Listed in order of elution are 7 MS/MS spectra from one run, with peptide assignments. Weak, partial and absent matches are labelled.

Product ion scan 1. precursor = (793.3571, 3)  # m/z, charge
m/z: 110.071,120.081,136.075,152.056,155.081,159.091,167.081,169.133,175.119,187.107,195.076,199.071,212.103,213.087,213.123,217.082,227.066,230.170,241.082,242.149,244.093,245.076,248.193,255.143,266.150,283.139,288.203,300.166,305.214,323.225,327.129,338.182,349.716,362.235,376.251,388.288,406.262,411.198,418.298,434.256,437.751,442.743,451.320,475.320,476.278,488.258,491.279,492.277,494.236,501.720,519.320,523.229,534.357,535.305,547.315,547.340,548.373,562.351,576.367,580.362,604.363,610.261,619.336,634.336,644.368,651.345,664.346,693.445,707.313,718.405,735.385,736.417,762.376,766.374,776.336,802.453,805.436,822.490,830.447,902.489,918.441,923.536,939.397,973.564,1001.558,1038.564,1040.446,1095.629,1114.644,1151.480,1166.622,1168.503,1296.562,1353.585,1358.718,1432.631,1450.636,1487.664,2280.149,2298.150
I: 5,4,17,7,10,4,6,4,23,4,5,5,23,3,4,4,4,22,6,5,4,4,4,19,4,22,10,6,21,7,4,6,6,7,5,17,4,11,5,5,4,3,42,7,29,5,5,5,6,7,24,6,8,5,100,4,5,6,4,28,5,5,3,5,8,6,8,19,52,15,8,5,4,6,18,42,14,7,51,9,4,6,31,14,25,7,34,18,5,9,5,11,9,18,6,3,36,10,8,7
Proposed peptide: (tmtpro)-GGGAPWPGGAQTYS(ph)PSSTC(cam)R
Probability correct: 0.99
Elemental formula: C92[13C]7H150N27[15N]2O35PS
Observed mass: 2377.049 Da
Stretches of unproven order: P7-S14, S17-C19
Peak assignments:
ion	m/z
imm(Y)	136.075
imm(W)	159.091
y_1	175.119
int PGG	212.103
int GGAP	283.139
tag ion	305.214
b_1	362.235
int PGGAQ	411.198
b_3	476.278
a_4	519.320
y_4	523.229
b_4	547.315
y_5	610.261
b_5	644.368
y_6	707.313
y_7-H3PO4	776.336
a_6	802.453
b_6	830.447
y_8-H3PO4	939.397
y_9-H3PO4	1040.446
y_10-H3PO4	1168.503
y_12-H3PO4	1296.562
y_13-H3PO4	1353.585
y_14-H3PO4	1450.636

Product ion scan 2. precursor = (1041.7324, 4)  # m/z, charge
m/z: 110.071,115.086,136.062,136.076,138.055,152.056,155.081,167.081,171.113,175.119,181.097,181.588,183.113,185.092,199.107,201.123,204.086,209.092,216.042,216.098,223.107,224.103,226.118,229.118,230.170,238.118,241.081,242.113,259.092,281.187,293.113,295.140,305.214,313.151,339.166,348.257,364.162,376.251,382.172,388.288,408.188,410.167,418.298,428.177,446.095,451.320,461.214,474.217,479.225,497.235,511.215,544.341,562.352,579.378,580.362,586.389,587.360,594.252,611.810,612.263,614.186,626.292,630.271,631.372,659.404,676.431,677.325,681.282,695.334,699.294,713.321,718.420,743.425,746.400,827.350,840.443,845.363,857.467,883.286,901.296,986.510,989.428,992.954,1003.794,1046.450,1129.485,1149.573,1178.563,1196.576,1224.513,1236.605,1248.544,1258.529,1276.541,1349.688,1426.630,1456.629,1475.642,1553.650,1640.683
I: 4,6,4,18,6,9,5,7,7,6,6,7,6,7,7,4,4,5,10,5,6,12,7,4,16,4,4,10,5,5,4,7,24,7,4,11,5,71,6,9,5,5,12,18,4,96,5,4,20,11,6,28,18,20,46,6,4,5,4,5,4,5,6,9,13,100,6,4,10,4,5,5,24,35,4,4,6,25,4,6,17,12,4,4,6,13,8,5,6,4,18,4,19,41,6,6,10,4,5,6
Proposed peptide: (tmtpro)-APASDY(ph)GTEPTPSGPSAPGGTDTTSQLSYENYEK(tmtpro)
Probability correct: 0.90
Elemental formula: C164[13C]14H270N39[15N]4O69P
Observed mass: 4162.900 Da
Stretches of unproven order: P2-A3, T8-E9, P10-Q26
Peak assignments:
ion	m/z
imm(Y)	136.076
int GP	155.081
int PS-H2O	167.081
int PT-CO	171.113
int PT-H2O	181.097
int LS-H2O	183.113
int PS	185.092
int PT	199.107
int LS	201.123
imm(Y(ph))	216.042
int SQ	216.098
int PSG-H2O	224.103
int APG	226.118
int PSG	242.113
int YE	293.113
tag ion	305.214
int GPSA	313.151
int PSGP	339.166
a_1	348.257
b_1	376.251
int PGGTD	428.177
int SDY(ph)	446.095
y_1	451.320
int PSGPSA	497.235
b_3	544.341
y_2-H2O	562.352
y_2	580.362
int PASDY(ph)	614.186
b_4	631.372
y_3	743.425
b_5	746.400
y_4-NH3	840.443
y_4	857.467
y_5	986.510
b_6	989.428
b_7	1046.450
b_8-H2O	1129.485
y_6	1149.573
y_7	1236.605
a_9	1248.544
b_9-H2O	1258.529
b_9	1276.541
y_8	1349.688
b_11-H2O	1456.629

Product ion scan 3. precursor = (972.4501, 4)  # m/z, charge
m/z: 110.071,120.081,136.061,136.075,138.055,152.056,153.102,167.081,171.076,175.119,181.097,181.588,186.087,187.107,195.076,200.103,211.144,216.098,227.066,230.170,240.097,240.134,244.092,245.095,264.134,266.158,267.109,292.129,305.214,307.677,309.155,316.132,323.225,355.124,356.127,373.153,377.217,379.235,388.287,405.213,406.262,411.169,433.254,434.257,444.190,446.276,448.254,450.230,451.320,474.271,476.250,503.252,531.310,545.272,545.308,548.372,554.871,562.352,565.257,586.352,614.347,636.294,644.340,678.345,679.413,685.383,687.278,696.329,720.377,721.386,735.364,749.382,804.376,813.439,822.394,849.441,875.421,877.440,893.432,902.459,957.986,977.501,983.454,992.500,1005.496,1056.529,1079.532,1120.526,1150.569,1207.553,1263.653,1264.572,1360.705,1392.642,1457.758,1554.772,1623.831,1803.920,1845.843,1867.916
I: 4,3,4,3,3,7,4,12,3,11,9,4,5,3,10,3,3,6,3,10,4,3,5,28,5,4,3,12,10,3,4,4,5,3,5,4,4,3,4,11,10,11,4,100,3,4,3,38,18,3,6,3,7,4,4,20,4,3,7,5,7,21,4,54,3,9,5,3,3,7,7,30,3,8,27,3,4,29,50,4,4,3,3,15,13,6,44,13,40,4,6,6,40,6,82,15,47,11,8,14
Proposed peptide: (tmtpro)-EPM(ox)AQQDSGQNTSVQPM(ox)PS(ph)PPLASVASVADSSTR
Probability correct: 0.99
Elemental formula: C150[13C]7H258N43[15N]2O63PS2
Observed mass: 3885.771 Da
Stretches of unproven order: N11-Q15, P16-S19, S31-T33
Peak assignments:
ion	m/z
y_1	175.119
int GQ	186.087
int SV	187.107
int AQ	200.103
int PL	211.144
int NT	216.098
int QD	244.092
int PM(ox)	245.095
tag ion	305.214
int PM(ox)A	316.132
int QPM(ox)	373.153
int PPLA	379.235
a_1	406.262
b_1	434.257
int PM(ox)AQ	444.190
y_4	450.230
b_2	531.310
y_5	565.257
b_3-CH4SO	614.347
y_6	636.294
b_3	678.345
b_4-CH4SO	685.383
int PM(ox)AQQD	687.278
y_15-H2O++	720.377
a_4	721.386
y_7	735.364
b_4	749.382
y_8-H2O	804.376
b_5-CH4SO	813.439
y_8	822.394
a_5	849.441
y_9-H2O	875.421
b_5	877.440
y_9	893.432
a_6	977.501
y_19++	983.454
y_10	992.500
b_6	1005.496
b_7-CH4SO	1056.529
y_11	1079.532
b_7	1120.526
y_12	1150.569
b_8	1207.553
y_13	1263.653
b_9	1264.572
y_14	1360.705
b_10	1392.642
y_15	1457.758
y_17-H3PO4	1623.831
y_19-H3PO4	1867.916

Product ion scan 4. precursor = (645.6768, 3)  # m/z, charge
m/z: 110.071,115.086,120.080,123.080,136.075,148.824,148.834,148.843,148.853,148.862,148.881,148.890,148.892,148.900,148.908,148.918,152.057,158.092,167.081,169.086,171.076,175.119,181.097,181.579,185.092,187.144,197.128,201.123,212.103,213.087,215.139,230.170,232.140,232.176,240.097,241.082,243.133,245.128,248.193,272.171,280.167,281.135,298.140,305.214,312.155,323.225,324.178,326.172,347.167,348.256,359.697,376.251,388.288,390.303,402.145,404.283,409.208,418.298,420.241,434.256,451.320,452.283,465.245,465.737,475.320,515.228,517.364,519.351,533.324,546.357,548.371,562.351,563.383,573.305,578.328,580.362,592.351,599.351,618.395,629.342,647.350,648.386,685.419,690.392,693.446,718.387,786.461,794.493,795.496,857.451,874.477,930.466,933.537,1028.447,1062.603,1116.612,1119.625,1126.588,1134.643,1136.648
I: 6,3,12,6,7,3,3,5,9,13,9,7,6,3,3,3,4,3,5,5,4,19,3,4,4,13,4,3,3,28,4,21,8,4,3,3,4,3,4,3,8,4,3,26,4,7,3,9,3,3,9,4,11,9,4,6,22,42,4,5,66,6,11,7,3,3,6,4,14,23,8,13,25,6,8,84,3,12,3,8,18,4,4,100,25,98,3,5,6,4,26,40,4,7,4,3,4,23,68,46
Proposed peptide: (tmtpro)-C(cam)LS(ph)APDLTIEK(tmtpro)
Probability correct: 0.70
Other candidates: something else (0.30)
Observed mass: 1934.009 Da
Peak assignments:
ion	m/z
tag ion	305.214
int PDL	326.172
y_1	451.320
b_1	465.245
y_2-H2O	562.351
b_2	578.328
y_2	580.362
b_3-H3PO4	647.350
y_3	693.446
b_4-H3PO4	718.387
y_4	794.493
b_6-H3PO4	930.466
b_6	1028.447

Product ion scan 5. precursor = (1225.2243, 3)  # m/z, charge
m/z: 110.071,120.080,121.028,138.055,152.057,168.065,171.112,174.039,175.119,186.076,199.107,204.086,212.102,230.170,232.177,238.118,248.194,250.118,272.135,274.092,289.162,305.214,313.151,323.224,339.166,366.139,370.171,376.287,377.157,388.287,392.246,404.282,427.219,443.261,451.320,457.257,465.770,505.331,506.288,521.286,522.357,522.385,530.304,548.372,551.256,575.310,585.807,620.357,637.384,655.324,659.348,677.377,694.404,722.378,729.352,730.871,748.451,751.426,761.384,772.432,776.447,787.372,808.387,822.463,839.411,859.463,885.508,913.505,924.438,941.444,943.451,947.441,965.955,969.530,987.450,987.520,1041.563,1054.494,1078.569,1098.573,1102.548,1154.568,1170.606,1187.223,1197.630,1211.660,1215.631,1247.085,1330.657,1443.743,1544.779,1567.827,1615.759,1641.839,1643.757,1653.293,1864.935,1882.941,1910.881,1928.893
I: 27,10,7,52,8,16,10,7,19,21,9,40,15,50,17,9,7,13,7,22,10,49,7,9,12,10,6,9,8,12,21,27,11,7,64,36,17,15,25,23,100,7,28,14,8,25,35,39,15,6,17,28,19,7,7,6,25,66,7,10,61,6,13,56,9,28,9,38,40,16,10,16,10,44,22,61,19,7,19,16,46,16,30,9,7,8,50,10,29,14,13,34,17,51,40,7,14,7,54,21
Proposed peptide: (tmtpro)-SNS(ph)FSDEREFSAPST(ph)PTGTLEFAGGDAK(tmtpro)
Probability correct: 0.35
Other candidates: (tmtpro)-SNS(ph)FSDEREFSAPS(ph)TPTGTLEFAGGDAK(tmtpro) (0.15); (tmtpro)-SNSFS(ph)DEREFSAPST(ph)PTGTLEFAGGDAK(tmtpro) (0.15); (tmtpro)-SNS(ph)FSDEREFSAPSTPT(ph)GTLEFAGGDAK(tmtpro) (0.10); something else (0.25)
Observed mass: 3672.651 Da
Peak assignments, assuming the first:
ion	m/z
imm(F)	120.080
tag ion	305.214
b_1	392.246
y_1	451.320
y_2-NH3	505.331
b_2	506.288
y_2	522.357
b_3-H3PO4	575.310
y_3-NH3	620.357
y_3	637.384
y_4-NH3	677.377
y_4	694.404
b_4-H3PO4	722.378
y_5	751.426
y_6	822.463
b_6-H3PO4	924.438
y_7	969.530
y_8	1098.573
y_9	1211.660
y_13	1567.827
b_12-H3PO4	1643.757

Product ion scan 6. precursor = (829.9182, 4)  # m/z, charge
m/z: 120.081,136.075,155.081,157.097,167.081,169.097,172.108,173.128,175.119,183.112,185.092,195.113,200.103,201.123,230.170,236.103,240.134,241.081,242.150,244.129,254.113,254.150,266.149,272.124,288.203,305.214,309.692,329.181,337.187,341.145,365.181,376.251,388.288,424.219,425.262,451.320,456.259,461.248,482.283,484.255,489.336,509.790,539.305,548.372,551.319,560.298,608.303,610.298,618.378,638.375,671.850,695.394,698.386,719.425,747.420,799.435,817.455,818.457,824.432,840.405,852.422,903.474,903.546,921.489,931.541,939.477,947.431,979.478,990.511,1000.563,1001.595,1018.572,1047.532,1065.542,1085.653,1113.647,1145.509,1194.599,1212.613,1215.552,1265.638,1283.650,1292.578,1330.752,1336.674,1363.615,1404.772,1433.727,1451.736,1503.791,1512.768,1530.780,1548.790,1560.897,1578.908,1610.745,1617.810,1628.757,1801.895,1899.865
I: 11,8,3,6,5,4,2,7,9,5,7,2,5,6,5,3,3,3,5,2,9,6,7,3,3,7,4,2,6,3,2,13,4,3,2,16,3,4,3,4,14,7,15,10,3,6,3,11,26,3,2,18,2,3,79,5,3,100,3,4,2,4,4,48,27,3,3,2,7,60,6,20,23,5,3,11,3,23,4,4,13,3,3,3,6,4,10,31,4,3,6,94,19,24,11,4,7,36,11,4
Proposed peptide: (tmtpro)-ALEEALSIQASPSSPPAAFGS(ph)PEGVGGHLR
Probability correct: 0.99
Elemental formula: C136[13C]7H228N37[15N]2O49P
Observed mass: 3315.644 Da
Stretches of unproven order: I8-A10, P12-S14, P15-A17, G20-S21
Peak assignments:
ion	m/z
imm(F)	120.081
int GV	157.097
int SP-H2O	167.081
int PA	169.097
int QA-CO	172.108
int LS-CO	173.128
y_1	175.119
int LS-H2O	183.112
int SP	185.092
int PP	195.113
int QA	200.103
int LS	201.123
int PAA	240.134
int IQ	242.150
int SPS-H2O	254.113
int PPA	266.149
int SPS	272.124
y_2	288.203
tag ion	305.214
int SIQ	329.181
int PPAA	337.187
b_1	376.251
y_3	425.262
y_9++	461.248
y_4	482.283
int PPAAF	484.255
b_2	489.336
y_5	539.305
b_3	618.378
y_6	638.375
y_7	695.394
a_4	719.425
b_4	747.420
b_5	818.457
y_8	824.432
y_9-H2O	903.474
a_6	903.546
y_9	921.489
b_6	931.541
y_10-H3PO4	990.511
b_7-H2O	1000.563
b_7	1018.572
y_11-H3PO4	1047.532
b_8-H2O	1113.647
y_11	1145.509
y_12-H3PO4	1194.599
y_13-H3PO4	1265.638
y_12	1292.578
b_10	1330.752
y_14-H3PO4	1336.674
y_13	1363.615
y_15-H3PO4	1433.727
y_16-H3PO4	1530.780
y_16-H2O	1610.745
y_17-H3PO4	1617.810
y_16	1628.757
y_19-H3PO4	1801.895
y_19	1899.865

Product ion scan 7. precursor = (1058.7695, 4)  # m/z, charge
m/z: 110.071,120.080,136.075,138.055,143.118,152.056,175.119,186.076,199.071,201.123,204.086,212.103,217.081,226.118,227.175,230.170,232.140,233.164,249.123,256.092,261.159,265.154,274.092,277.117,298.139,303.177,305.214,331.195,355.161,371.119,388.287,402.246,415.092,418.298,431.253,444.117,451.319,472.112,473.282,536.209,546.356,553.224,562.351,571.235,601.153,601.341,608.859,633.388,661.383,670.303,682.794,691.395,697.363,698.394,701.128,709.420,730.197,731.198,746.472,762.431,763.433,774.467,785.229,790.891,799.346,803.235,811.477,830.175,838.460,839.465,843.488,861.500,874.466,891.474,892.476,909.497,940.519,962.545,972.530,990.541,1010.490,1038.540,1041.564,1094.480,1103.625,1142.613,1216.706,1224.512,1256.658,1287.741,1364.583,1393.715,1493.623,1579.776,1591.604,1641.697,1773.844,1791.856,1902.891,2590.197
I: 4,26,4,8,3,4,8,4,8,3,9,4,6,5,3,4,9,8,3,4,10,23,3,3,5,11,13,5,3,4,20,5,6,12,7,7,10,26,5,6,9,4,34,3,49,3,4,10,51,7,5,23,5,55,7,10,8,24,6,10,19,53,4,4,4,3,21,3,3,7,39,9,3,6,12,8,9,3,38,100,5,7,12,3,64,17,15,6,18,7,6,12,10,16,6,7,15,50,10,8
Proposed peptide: (tmtpro)-LQDISELLATGVGLS(ph)DSEVEPDGEHNTTELPQAVAGR
Probability correct: 0.50
Other candidates: (tmtpro)-LQDISELLATGVGLSDS(ph)EVEPDGEHNTTELPQAVAGR (0.40); (tmtpro)-LQDISELLAT(ph)GVGLSDSEVEPDGEHNTTELPQAVAGR (0.10)
Observed mass: 4231.049 Da
Peak assignments, assuming the first:
ion	m/z
imm(H)	110.071
y_1	175.119
int SE-H2O	199.071
int IS	201.123
int SE	217.081
int PQ	226.118
int LL	227.175
y_2	232.140
y_3	303.177
tag ion	305.214
y_4	402.246
b_1	418.298
y_5	473.282
int PDGEH	536.209
b_2	546.356
y_6	601.341
a_3	633.388
b_3	661.383
y_13++	697.363
y_7	698.394
a_4	746.472
b_4	774.467
y_8	811.477
b_5-H2O	843.488
b_5	861.500
y_9	940.519
a_6	962.545
b_6-H2O	972.530
b_6	990.541
y_19++	1010.490
y_10	1041.564
b_7	1103.625
y_11	1142.613
b_8	1216.706
y_12	1256.658
b_9	1287.741
y_13	1393.715
y_15	1579.776
y_17-H2O	1773.844
y_17	1791.856
y_18-H2O	1902.891
y_25-H3PO4	2590.197

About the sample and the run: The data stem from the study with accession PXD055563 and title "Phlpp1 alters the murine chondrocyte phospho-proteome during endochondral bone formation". Species of origin: Mus musculus. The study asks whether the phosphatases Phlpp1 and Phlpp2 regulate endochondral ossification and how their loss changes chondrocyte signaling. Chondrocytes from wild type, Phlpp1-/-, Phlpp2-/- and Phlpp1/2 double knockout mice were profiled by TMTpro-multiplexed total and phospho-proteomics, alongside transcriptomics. Recorded for this sample: material: chondrocytes; extract: phosphopeptide enriched (Fe-NTA); fraction: 10. Proteins were cut into peptides with trypsin. Source instrument: Orbitrap Fusion Lumos.